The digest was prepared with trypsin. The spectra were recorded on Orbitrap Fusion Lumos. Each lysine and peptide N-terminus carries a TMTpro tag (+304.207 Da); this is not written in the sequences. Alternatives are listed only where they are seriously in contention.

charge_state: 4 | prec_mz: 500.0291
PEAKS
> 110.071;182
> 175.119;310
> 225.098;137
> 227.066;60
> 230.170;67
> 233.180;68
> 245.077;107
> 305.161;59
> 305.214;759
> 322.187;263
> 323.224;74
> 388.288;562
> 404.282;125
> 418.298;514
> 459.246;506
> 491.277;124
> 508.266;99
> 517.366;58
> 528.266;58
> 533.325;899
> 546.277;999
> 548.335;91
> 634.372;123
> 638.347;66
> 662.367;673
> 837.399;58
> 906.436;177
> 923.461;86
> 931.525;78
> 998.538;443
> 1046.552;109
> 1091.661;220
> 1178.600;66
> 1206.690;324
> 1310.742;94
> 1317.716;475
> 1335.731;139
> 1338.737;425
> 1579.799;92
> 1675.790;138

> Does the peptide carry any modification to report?
No, nothing to report.

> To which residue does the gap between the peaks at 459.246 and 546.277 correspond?
The match is serine (S): gap 87.031, residue mass 87.032.

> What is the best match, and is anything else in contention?
1) LDEEDKLSHFR: 0.99

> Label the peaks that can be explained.
m/z 546.277: y4
m/z 533.325: b2
m/z 305.214: cleaved tag
m/z 662.367: b3
m/z 418.298: b1
m/z 459.246: y3
m/z 1317.716: y8-H2O
m/z 1338.737: b6
m/z 1206.690: y7
m/z 175.119: y1
m/z 322.187: y2
m/z 1091.661: y6
m/z 110.071: imm. H
m/z 906.436: b5
m/z 1335.731: y8
m/z 225.098: int SH
m/z 634.372: a3
m/z 245.077: int DE
m/z 1310.742: a6
m/z 1579.799: y10
m/z 548.335: int DK
m/z 227.066: int DE-H2O
m/z 305.161: y2-NH3
m/z 528.266: y4-H2O

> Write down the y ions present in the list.
y1, y2, y3, y4, y6, y7, y8 and y10.

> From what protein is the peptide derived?
Kynureninase (Kynu, Q9CXF0), residues 33 to 43.